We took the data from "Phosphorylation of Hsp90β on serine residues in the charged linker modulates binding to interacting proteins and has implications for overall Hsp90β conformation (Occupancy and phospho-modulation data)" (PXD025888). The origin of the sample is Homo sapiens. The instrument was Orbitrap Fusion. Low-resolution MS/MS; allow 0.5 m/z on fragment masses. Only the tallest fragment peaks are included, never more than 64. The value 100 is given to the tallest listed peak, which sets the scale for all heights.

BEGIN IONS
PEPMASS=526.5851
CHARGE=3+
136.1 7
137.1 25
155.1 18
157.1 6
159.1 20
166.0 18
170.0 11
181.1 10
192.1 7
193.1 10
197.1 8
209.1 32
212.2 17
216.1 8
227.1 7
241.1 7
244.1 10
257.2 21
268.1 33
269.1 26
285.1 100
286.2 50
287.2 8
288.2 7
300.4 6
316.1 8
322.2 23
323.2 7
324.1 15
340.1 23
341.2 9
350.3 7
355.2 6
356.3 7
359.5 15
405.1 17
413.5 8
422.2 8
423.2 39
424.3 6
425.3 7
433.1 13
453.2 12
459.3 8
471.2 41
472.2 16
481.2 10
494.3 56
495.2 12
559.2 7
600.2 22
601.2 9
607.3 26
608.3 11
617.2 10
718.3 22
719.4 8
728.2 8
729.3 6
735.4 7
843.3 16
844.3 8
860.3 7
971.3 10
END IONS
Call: FHWEQDQIAHMK(+8.01)
Assignment confidence: 0.99
Close rivals: n/a
Theoretical neutral mass: 1576.7336 Da
Share of listed intensity explained: 58%
Observed mass: 1576.733 Da
Peak annotations: 285.1 = b2 | 494.3 = y4 | 286.2 = y2 | 471.2 = b3 | 423.2 = y3 | 268.1 = y2-H2O | 607.3 = y5 | 600.2 = b4 | 718.3 = y6-NH3 | 257.2 = a2 | 159.1 = W immonium | 155.1 = y1 | 212.2 = y3(2+) | 472.2 = b3 13C | 843.3 = b6 | 453.2 = b3-H2O | 495.2 = y4 13C | 608.3 = y5 13C | 971.3 = b7 | 601.2 = b4 13C | 422.2 = b6(2+) | 719.4 = y6-NH3 13C | 728.2 = b5 | 844.3 = b6 13C | 735.4 = y6 | 424.3 = y3 13C